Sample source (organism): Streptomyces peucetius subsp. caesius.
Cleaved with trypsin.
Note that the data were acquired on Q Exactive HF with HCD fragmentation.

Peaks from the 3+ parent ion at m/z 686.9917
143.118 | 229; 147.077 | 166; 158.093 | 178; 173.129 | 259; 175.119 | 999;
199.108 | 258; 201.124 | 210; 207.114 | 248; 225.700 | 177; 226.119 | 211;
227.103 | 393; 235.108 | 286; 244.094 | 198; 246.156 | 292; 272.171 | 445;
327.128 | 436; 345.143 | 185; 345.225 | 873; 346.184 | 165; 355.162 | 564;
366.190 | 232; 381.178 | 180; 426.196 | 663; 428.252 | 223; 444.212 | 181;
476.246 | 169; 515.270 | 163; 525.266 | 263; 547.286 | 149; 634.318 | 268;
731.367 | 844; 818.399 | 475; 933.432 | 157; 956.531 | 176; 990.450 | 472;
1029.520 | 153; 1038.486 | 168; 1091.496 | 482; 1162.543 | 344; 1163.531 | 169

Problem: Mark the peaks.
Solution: 175.12 (y1 +R); 246.16 (y2 +A); 476.25 (y4 +TE); 547.29 (y5 +A); 634.32 (y6 +S); 731.37 (y7 +P); 366.19 (y7++); 818.40 (y8 +S); 933.43 (y9 +D); 990.45 (y10 +G); 1091.50 (y11 +T); 1162.54 (y12 +A); 244.09 (b3 +GGE); 345.14 (b4 +T); 444.21 (b5 +V); 158.09 (y1-NH3); 327.13 (b4-H2O); 426.20 (b5-H2O); 525.27 (b6-H2O); 173.13 (int. TV-CO); 199.11 (int. PE-CO); 201.12 (int. TV); 227.10 (int. PE); 355.16 (int. PEQ)

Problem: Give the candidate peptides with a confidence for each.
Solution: GGETVVPEQATGDSPSATEAR
Match probability: 99%

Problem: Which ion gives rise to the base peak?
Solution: Assignment for m/z 175.119: y1, i.e. the last residue (R), charge 1+.

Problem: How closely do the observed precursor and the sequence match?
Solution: The m/z calculates to 686.9907, so the error is +1.5 ppm.

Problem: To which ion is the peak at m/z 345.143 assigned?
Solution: The signal at m/z 345.143 is annotated b4: the first 4 residues (GGET), charge 1+.